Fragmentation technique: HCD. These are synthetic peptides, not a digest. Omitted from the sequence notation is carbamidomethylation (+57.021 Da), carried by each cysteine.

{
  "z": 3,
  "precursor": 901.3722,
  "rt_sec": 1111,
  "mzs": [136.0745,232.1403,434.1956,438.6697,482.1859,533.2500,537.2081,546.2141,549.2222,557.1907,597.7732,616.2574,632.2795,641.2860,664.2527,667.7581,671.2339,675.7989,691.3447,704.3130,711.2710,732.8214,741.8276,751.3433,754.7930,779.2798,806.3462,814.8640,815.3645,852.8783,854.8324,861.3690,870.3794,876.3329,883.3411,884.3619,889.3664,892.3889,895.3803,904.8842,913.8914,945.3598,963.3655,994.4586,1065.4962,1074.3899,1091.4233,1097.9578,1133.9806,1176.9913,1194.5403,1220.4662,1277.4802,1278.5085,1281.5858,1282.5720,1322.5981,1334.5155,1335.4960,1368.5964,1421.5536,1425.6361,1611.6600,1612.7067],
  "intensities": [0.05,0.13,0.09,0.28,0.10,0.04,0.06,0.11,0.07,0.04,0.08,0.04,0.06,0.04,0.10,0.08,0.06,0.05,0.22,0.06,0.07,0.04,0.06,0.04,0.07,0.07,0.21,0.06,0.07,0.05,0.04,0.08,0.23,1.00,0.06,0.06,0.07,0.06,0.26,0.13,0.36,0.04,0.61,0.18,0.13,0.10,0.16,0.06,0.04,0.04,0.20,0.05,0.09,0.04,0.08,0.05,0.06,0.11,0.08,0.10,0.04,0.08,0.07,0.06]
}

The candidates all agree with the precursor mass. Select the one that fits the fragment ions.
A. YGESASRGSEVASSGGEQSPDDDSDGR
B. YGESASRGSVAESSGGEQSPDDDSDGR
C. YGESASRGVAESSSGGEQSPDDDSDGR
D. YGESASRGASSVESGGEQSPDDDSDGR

YGESASRGSVAESSGGEQSPDDDSDGR, choice B. Count the b and y ions that match: 33 for A, 35 for B, 32 for C and 29 for D.

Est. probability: 99%
Labelled peaks:
m/z 136.0745: immonium Y
m/z 232.1403: y2
m/z 434.1956: y4
m/z 438.6697: y8^2
m/z 482.1859: y9^2
m/z 533.2500: b11^2
m/z 537.2081: y10-18^2
m/z 546.2141: y10^2
m/z 549.2222: y5
m/z 597.7732: b12^2
m/z 632.2795: b13-18^2
m/z 641.2860: b13^2
m/z 664.2527: y6
m/z 667.7581: y13^2
m/z 675.7989: b14-18^2
m/z 704.3130: b15-18^2
m/z 711.2710: y14^2
m/z 732.8214: b16-18^2
m/z 741.8276: b16^2
m/z 751.3433: b7
m/z 754.7930: y15^2
m/z 779.2798: y7
m/z 806.3462: b17^2
m/z 854.8324: y17^2
m/z 861.3690: b18-18^2
m/z 870.3794: b18^2
m/z 876.3329: y8
m/z 895.3803: b9
m/z 904.8842: b19-18^2
m/z 913.8914: b19^2
m/z 945.3598: y9-18
m/z 963.3655: y9
m/z 994.4586: b10
m/z 1065.4962: b11
m/z 1074.3899: y10-17
m/z 1091.4233: y10
m/z 1097.9578: y22^2
m/z 1176.9913: y24^2
m/z 1194.5403: b12
m/z 1220.4662: y11
m/z 1277.4802: y12
m/z 1334.5155: y13
m/z 1368.5964: b14
m/z 1421.5536: y14
m/z 1425.6361: b15